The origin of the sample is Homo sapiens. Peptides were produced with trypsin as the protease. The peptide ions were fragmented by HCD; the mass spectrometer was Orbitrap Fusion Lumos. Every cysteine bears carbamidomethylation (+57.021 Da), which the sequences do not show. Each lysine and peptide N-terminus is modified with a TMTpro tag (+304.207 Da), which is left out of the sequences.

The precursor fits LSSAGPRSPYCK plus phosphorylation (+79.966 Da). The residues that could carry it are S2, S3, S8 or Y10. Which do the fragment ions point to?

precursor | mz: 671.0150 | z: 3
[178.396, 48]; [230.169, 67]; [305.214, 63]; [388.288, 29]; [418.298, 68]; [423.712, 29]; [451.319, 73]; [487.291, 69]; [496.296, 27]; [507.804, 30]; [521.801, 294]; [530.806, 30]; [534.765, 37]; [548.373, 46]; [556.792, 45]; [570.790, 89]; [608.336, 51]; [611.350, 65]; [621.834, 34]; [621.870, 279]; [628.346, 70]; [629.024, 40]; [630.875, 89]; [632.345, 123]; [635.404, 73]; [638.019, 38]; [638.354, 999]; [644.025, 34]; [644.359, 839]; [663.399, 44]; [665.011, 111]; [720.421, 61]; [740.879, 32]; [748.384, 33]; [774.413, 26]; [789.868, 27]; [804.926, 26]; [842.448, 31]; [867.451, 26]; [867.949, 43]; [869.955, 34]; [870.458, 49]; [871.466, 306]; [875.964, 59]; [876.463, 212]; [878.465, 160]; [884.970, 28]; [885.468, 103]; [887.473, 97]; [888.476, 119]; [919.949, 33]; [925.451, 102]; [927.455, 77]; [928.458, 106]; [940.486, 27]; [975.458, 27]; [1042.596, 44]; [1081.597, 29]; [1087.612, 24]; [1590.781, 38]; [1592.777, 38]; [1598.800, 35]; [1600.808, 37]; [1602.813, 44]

Localized to S8: LSSAGPRS[Phospho]PYCK. A fit to b8^2 at 570.790, y3 at 774.413 and y4 at 871.466 is obtained with S8 and not with Y10. Looking at b7^2 at 487.291, b4 at 663.399 and b5 at 720.421, the match is with S8, not with S3. Compatible with b7^2 at 487.291, b4 at 663.399 and b5 at 720.421: S8. Not compatible: S2.

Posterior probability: 99%
Peaks accounted for: y1 at 451.32, y2 at 611.35, y3 at 774.41, y4 at 871.47, b1 at 418.30, b4 at 663.40, b5 at 720.42, b7^2 at 487.29, b8^2 at 570.79, y5-98 at 940.49, y11-98^2 at 748.38, b8-98 at 1042.60, b8-98^2 at 521.80, a4 at 635.40, prec-98^3 at 638.35, prec-18^3 at 665.01, cleaved tag at 305.21